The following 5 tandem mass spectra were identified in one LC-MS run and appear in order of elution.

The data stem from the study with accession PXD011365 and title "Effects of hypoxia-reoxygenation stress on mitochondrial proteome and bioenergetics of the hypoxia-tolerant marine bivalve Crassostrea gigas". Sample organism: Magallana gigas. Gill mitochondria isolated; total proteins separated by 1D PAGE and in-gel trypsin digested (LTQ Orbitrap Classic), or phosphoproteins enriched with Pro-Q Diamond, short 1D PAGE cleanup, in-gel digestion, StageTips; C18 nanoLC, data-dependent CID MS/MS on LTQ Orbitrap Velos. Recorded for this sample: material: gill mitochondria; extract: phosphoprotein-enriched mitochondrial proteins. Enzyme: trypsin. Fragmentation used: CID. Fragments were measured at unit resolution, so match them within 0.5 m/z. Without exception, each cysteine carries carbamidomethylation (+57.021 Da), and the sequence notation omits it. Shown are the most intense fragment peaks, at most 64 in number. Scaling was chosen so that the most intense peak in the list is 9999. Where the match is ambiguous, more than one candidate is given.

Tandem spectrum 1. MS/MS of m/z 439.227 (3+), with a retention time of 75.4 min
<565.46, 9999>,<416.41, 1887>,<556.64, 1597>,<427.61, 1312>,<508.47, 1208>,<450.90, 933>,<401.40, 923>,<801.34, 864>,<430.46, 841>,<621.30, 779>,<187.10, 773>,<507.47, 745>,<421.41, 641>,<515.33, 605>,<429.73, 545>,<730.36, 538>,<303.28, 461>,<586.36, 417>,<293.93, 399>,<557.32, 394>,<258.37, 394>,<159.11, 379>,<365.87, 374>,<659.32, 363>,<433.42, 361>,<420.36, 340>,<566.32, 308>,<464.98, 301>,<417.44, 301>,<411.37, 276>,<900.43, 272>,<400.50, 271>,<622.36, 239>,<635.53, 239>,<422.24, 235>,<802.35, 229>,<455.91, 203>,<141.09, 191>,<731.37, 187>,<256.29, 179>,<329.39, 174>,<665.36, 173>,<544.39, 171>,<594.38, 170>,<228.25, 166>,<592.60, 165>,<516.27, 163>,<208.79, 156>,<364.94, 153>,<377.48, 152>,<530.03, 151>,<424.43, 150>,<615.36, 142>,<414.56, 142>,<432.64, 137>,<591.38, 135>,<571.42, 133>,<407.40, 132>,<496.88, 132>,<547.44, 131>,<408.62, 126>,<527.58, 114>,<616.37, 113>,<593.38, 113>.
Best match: MPESDVAAVIQR (prob. 99%)
Marked peaks:
<565.46, 9999> <n/a>,<416.41, 1887> <y3>,<556.64, 1597> <n/a>,<427.61, 1312> <y8-H2O++ or y8-NH3++>,<508.47, 1208> <n/a>,<450.90, 933> <b9++>,<401.40, 923> <b8++>,<801.34, 864> <b8>,<430.46, 841> <n/a>,<621.30, 779> <n/a>,<187.10, 773> <n/a>,<507.47, 745> <b10++>,<421.41, 641> <n/a>,<515.33, 605> <y4>,<429.73, 545> <n/a>,<730.36, 538> <b7>,<303.28, 461> <y2>,<586.36, 417> <y5>,<293.93, 399> <n/a>,<557.32, 394> <n/a>,<258.37, 394> <y4++>,<159.11, 379> <n/a>,<365.87, 374> <b7++>,<659.32, 363> <b6>,<433.42, 361> <n/a>,<420.36, 340> <n/a>,<566.32, 308> <n/a>,<464.98, 301> <n/a>,<417.44, 301> <y3 13C>,<411.37, 276> <n/a>,<900.43, 272> <b9>,<400.50, 271> <n/a>,<622.36, 239> <n/a>,<635.53, 239> <n/a>,<422.24, 235> <n/a>,<802.35, 229> <b8 13C>,<455.91, 203> <n/a>,<141.09, 191> <n/a>,<731.37, 187> <b7 13C>,<256.29, 179> <n/a>,<329.39, 174> <n/a>,<665.36, 173> <n/a>,<544.39, 171> <n/a>,<594.38, 170> <n/a>,<228.25, 166> <n/a>,<592.60, 165> <n/a>,<516.27, 163> <y4 13C>,<208.79, 156> <n/a>,<364.94, 153> <n/a>,<377.48, 152> <n/a>,<530.03, 151> <n/a>,<424.43, 150> <n/a>,<615.36, 142> <n/a>,<414.56, 142> <n/a>,<432.64, 137> <n/a>,<591.38, 135> <n/a>,<571.42, 133> <n/a>,<407.40, 132> <n/a>,<496.88, 132> <n/a>,<547.44, 131> <n/a>,<408.62, 126> <n/a>,<527.58, 114> <n/a>,<616.37, 113> <n/a>,<593.38, 113> <n/a>.

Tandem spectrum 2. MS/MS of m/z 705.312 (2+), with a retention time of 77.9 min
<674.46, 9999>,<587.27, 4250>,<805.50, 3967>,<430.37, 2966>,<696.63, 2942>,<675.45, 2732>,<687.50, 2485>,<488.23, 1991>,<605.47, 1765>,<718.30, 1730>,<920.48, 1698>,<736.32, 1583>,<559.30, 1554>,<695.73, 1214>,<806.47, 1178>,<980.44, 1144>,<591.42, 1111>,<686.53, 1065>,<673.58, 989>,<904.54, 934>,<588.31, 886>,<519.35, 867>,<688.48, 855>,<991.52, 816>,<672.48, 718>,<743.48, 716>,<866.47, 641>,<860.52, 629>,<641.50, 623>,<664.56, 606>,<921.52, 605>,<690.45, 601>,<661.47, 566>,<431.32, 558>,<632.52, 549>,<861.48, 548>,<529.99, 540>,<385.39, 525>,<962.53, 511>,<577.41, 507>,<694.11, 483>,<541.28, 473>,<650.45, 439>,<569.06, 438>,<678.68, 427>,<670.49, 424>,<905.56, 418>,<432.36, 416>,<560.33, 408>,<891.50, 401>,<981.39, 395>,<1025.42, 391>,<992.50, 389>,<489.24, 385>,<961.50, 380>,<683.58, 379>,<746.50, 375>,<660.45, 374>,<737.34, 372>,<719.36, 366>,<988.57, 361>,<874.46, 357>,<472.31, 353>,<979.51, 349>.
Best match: EGGDM(+15.99)VMPFPSAR (prob. 90%)
Marked peaks:
<674.46, 9999> <y6>,<587.27, 4250> <b6-H2O>,<805.50, 3967> <y7>,<430.37, 2966> <y4>,<696.63, 2942> <precursor-H2O++>,<675.45, 2732> <y6 13C>,<687.50, 2485> <n/a>,<488.23, 1991> <b5-H2O>,<605.47, 1765> <n/a>,<718.30, 1730> <b7-H2O>,<920.48, 1698> <n/a>,<736.32, 1583> <b7>,<559.30, 1554> <y5-H2O>,<695.73, 1214> <n/a>,<806.47, 1178> <y7 13C>,<980.44, 1144> <b9>,<591.42, 1111> <n/a>,<686.53, 1065> <n/a>,<673.58, 989> <n/a>,<904.54, 934> <y8>,<588.31, 886> <b6-H2O 13C>,<519.35, 867> <n/a>,<688.48, 855> <n/a>,<991.52, 816> <n/a>,<672.48, 718> <n/a>,<743.48, 716> <n/a>,<866.47, 641> <n/a>,<860.52, 629> <n/a>,<641.50, 623> <n/a>,<664.56, 606> <n/a>,<921.52, 605> <n/a>,<690.45, 601> <n/a>,<661.47, 566> <n/a>,<431.32, 558> <y4 13C>,<632.52, 549> <n/a>,<861.48, 548> <n/a>,<529.99, 540> <n/a>,<385.39, 525> <n/a>,<962.53, 511> <b9-H2O>,<577.41, 507> <y5>,<694.11, 483> <n/a>,<541.28, 473> <n/a>,<650.45, 439> <n/a>,<569.06, 438> <n/a>,<678.68, 427> <n/a>,<670.49, 424> <n/a>,<905.56, 418> <y8 13C>,<432.36, 416> <n/a>,<560.33, 408> <n/a>,<891.50, 401> <n/a>,<981.39, 395> <b9 13C>,<1025.42, 391> <n/a>,<992.50, 389> <n/a>,<489.24, 385> <n/a>,<961.50, 380> <n/a>,<683.58, 379> <n/a>,<746.50, 375> <n/a>,<660.45, 374> <n/a>,<737.34, 372> <b7 13C>,<719.36, 366> <b7-H2O 13C>,<988.57, 361> <n/a>,<874.46, 357> <n/a>,<472.31, 353> <n/a>,<979.51, 349> <n/a>.

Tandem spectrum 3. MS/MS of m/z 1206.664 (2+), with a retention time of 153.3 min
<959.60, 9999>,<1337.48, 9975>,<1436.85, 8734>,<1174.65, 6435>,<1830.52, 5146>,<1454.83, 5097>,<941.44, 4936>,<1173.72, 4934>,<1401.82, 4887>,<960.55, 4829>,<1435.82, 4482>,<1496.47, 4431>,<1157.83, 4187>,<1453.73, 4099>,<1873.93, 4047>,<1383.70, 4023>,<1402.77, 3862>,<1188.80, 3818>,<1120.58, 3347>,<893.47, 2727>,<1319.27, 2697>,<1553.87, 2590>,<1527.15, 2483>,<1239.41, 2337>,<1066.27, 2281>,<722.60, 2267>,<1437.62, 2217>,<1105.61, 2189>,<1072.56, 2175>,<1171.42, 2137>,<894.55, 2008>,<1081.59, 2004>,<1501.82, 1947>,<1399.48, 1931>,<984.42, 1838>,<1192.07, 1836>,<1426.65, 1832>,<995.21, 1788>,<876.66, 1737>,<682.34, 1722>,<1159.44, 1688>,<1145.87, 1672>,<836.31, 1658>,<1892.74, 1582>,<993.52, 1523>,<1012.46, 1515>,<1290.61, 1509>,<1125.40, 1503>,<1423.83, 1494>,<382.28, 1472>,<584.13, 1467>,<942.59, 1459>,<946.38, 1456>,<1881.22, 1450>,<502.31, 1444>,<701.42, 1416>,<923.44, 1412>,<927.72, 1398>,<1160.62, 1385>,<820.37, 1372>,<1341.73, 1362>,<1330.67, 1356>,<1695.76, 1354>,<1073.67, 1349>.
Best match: (-17.03)-QTTIISPTSVDITIPTSLATLTR (prob. 90%)
Marked peaks:
<959.60, 9999> <y9>,<1337.48, 9975> <n/a>,<1436.85, 8734> <n/a>,<1174.65, 6435> <n/a>,<1830.52, 5146> <n/a>,<1454.83, 5097> <n/a>,<941.44, 4936> <n/a>,<1173.72, 4934> <y11>,<1401.82, 4887> <y13>,<960.55, 4829> <y9 13C>,<1435.82, 4482> <b14-H2O>,<1496.47, 4431> <n/a>,<1157.83, 4187> <n/a>,<1453.73, 4099> <b14>,<1873.93, 4047> <n/a>,<1383.70, 4023> <n/a>,<1402.77, 3862> <y13 13C>,<1188.80, 3818> <n/a>,<1120.58, 3347> <n/a>,<893.47, 2727> <y17++>,<1319.27, 2697> <n/a>,<1553.87, 2590> <n/a>,<1527.15, 2483> <n/a>,<1239.41, 2337> <n/a>,<1066.27, 2281> <n/a>,<722.60, 2267> <n/a>,<1437.62, 2217> <n/a>,<1105.61, 2189> <n/a>,<1072.56, 2175> <y10>,<1171.42, 2137> <n/a>,<894.55, 2008> <n/a>,<1081.59, 2004> <n/a>,<1501.82, 1947> <n/a>,<1399.48, 1931> <n/a>,<984.42, 1838> <n/a>,<1192.07, 1836> <n/a>,<1426.65, 1832> <n/a>,<995.21, 1788> <n/a>,<876.66, 1737> <n/a>,<682.34, 1722> <n/a>,<1159.44, 1688> <n/a>,<1145.87, 1672> <n/a>,<836.31, 1658> <n/a>,<1892.74, 1582> <n/a>,<993.52, 1523> <b10-H2O>,<1012.46, 1515> <n/a>,<1290.61, 1509> <n/a>,<1125.40, 1503> <n/a>,<1423.83, 1494> <n/a>,<382.28, 1472> <n/a>,<584.13, 1467> <n/a>,<942.59, 1459> <n/a>,<946.38, 1456> <n/a>,<1881.22, 1450> <n/a>,<502.31, 1444> <n/a>,<701.42, 1416> <y13++>,<923.44, 1412> <n/a>,<927.72, 1398> <n/a>,<1160.62, 1385> <n/a>,<820.37, 1372> <n/a>,<1341.73, 1362> <n/a>,<1330.67, 1356> <n/a>,<1695.76, 1354> <n/a>,<1073.67, 1349> <y10 13C>.

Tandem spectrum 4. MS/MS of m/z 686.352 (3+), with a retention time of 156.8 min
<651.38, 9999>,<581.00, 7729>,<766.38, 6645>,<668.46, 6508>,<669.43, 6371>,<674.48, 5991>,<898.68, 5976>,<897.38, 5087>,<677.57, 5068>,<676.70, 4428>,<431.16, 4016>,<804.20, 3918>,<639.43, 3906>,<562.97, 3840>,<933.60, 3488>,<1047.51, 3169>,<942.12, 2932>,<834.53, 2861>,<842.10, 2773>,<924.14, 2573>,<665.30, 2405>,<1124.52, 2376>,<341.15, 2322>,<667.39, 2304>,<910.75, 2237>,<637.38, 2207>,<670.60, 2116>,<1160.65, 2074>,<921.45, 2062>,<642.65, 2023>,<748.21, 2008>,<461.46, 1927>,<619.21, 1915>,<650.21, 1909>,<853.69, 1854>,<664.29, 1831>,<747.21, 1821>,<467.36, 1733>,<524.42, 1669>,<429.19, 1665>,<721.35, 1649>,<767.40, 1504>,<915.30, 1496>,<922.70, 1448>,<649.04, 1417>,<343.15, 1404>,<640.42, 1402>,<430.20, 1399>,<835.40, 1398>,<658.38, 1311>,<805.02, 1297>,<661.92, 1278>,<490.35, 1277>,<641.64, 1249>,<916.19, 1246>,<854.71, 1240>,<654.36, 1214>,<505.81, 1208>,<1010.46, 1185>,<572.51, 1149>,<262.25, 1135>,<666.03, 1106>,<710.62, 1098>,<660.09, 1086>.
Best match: LPPEVANLVNLMEM(+15.99)DISR (prob. 99%)
Marked peaks:
<651.38, 9999> <n/a>,<581.00, 7729> <b11++>,<766.38, 6645> <y6>,<668.46, 6508> <n/a>,<669.43, 6371> <n/a>,<674.48, 5991> <n/a>,<898.68, 5976> <b16++>,<897.38, 5087> <y7>,<677.57, 5068> <n/a>,<676.70, 4428> <n/a>,<431.16, 4016> <n/a>,<804.20, 3918> <n/a>,<639.43, 3906> <n/a>,<562.97, 3840> <y9++>,<933.60, 3488> <b9>,<1047.51, 3169> <b10>,<942.12, 2932> <b17++>,<834.53, 2861> <b8>,<842.10, 2773> <b15++>,<924.14, 2573> <y16++>,<665.30, 2405> <n/a>,<1124.52, 2376> <y9>,<341.15, 2322> <n/a>,<667.39, 2304> <n/a>,<910.75, 2237> <n/a>,<637.38, 2207> <y5>,<670.60, 2116> <n/a>,<1160.65, 2074> <b11>,<921.45, 2062> <n/a>,<642.65, 2023> <n/a>,<748.21, 2008> <n/a>,<461.46, 1927> <n/a>,<619.21, 1915> <n/a>,<650.21, 1909> <n/a>,<853.69, 1854> <n/a>,<664.29, 1831> <n/a>,<747.21, 1821> <n/a>,<467.36, 1733> <b9++>,<524.42, 1669> <b10++>,<429.19, 1665> <n/a>,<721.35, 1649> <b7>,<767.40, 1504> <y6 13C>,<915.30, 1496> <n/a>,<922.70, 1448> <n/a>,<649.04, 1417> <n/a>,<343.15, 1404> <n/a>,<640.42, 1402> <n/a>,<430.20, 1399> <n/a>,<835.40, 1398> <b8 13C>,<658.38, 1311> <n/a>,<805.02, 1297> <n/a>,<661.92, 1278> <n/a>,<490.35, 1277> <y4>,<641.64, 1249> <n/a>,<916.19, 1246> <n/a>,<854.71, 1240> <n/a>,<654.36, 1214> <n/a>,<505.81, 1208> <y8++>,<1010.46, 1185> <y8>,<572.51, 1149> <n/a>,<262.25, 1135> <y2>,<666.03, 1106> <n/a>,<710.62, 1098> <n/a>,<660.09, 1086> <n/a>.

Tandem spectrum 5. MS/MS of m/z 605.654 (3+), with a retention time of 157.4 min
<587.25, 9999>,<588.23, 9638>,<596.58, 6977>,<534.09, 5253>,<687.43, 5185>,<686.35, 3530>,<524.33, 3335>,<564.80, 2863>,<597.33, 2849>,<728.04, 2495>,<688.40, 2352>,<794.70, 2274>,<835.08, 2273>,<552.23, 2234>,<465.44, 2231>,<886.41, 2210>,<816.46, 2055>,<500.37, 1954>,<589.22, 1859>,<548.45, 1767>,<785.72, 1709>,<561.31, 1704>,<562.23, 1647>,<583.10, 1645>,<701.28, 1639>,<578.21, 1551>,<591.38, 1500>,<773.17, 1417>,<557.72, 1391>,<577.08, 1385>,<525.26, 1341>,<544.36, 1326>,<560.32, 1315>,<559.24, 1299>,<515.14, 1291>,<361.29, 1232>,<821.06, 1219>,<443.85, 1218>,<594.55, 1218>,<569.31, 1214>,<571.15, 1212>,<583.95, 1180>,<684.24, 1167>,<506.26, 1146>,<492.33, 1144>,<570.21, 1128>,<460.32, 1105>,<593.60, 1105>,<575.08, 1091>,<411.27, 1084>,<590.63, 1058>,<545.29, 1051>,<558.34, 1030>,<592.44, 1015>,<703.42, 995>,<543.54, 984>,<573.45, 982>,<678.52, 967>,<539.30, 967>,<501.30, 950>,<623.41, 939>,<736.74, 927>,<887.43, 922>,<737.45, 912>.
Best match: NLDPFEGIIQDIVDVK (prob. 99%)
Marked peaks:
<587.25, 9999> <b5>,<588.23, 9638> <n/a>,<596.58, 6977> <n/a>,<534.09, 5253> <n/a>,<687.43, 5185> <n/a>,<686.35, 3530> <n/a>,<524.33, 3335> <n/a>,<564.80, 2863> <n/a>,<597.33, 2849> <n/a>,<728.04, 2495> <b13++ or y13-H2O++>,<688.40, 2352> <n/a>,<794.70, 2274> <y14++>,<835.08, 2273> <b15++>,<552.23, 2234> <n/a>,<465.44, 2231> <y8++>,<886.41, 2210> <b8>,<816.46, 2055> <y7>,<500.37, 1954> <b9++>,<589.22, 1859> <n/a>,<548.45, 1767> <n/a>,<785.72, 1709> <n/a>,<561.31, 1704> <n/a>,<562.23, 1647> <n/a>,<583.10, 1645> <n/a>,<701.28, 1639> <n/a>,<578.21, 1551> <n/a>,<591.38, 1500> <n/a>,<773.17, 1417> <n/a>,<557.72, 1391> <n/a>,<577.08, 1385> <n/a>,<525.26, 1341> <n/a>,<544.36, 1326> <n/a>,<560.32, 1315> <n/a>,<559.24, 1299> <n/a>,<515.14, 1291> <n/a>,<361.29, 1232> <y3>,<821.06, 1219> <n/a>,<443.85, 1218> <b8++>,<594.55, 1218> <n/a>,<569.31, 1214> <b5-H2O>,<571.15, 1212> <n/a>,<583.95, 1180> <n/a>,<684.24, 1167> <n/a>,<506.26, 1146> <n/a>,<492.33, 1144> <n/a>,<570.21, 1128> <n/a>,<460.32, 1105> <y4>,<593.60, 1105> <n/a>,<575.08, 1091> <n/a>,<411.27, 1084> <n/a>,<590.63, 1058> <n/a>,<545.29, 1051> <n/a>,<558.34, 1030> <n/a>,<592.44, 1015> <n/a>,<703.42, 995> <n/a>,<543.54, 984> <n/a>,<573.45, 982> <y5>,<678.52, 967> <b12++>,<539.30, 967> <n/a>,<501.30, 950> <n/a>,<623.41, 939> <n/a>,<736.74, 927> <n/a>,<887.43, 922> <b8 13C>,<737.45, 912> <n/a>.